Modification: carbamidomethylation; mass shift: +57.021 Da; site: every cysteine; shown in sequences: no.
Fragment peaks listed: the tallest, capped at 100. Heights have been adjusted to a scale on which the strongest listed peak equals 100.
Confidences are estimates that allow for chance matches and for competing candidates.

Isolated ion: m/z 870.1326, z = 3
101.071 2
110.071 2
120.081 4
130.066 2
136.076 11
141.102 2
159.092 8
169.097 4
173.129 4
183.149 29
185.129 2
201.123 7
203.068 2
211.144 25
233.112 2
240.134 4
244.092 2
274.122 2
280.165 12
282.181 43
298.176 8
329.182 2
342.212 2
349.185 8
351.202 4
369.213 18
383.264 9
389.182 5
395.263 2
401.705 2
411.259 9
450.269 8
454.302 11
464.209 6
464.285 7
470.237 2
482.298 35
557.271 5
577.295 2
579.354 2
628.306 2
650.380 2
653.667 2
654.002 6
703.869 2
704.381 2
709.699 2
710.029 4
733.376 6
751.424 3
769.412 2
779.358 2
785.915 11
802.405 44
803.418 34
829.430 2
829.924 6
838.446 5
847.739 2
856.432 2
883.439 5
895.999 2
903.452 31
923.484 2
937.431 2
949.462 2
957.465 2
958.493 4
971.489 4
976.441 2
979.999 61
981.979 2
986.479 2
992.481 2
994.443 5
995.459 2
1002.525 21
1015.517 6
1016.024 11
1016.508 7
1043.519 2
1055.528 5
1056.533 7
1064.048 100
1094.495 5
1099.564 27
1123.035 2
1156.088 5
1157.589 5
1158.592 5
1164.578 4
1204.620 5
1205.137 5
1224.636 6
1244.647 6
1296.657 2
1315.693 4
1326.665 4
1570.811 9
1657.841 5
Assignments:
imm F: 120.081
int(AP-CO): 141.102
int(AP): 169.097
a2: 173.129
int(PI-CO): 183.149
b2: 201.123
int(PI): 211.144
int(APA): 240.134
b3-H2O: 280.165
int(PIA): 282.181
b3: 298.176
a4: 383.264
y7-NH3++: 401.705
b4: 411.259
int(PIAPA): 450.269
b5-H2O: 464.285
int(PAPGF): 470.237
b5: 482.298
y5: 577.295
b6: 579.354
b7: 650.380
y15++: 785.915
y7-NH3: 802.405
y16++: 829.430
b18-NH3++: 838.446
y19-NH3++: 971.489
y19++: 979.999
y20++: 1015.517
y20++ isotope: 1016.024
y21-NH3++: 1055.528
y21++: 1064.048
y22++: 1099.564
y23++: 1156.088
b13-H2O: 1204.620
y12: 1315.693
y15: 1570.811
y16: 1657.841
Candidate: LSPIAPAPGFSPSAAKVTPQ[Deamidated]IDSSRI - 0.90
Bond coverage: 10 of 25
Species: Homo sapiens
Stretches of unproven order: L1-S2, P8-F10, P12-A14, A15-I21, D22-I26

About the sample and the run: organism=Homo sapiens. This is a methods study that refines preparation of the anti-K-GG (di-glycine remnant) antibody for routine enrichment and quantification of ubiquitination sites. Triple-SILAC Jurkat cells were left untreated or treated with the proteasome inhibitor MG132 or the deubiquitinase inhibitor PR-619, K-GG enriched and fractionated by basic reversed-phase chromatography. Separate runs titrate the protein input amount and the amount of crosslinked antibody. Sample conditions: strain: Jurkat; extract: K-GG peptide immunoprecipitation; method: SILAC triple labelling (light/medium/heavy), basic reversed-phase fractionation; fraction: basic reversed-phase fraction 6. These are HCD spectra.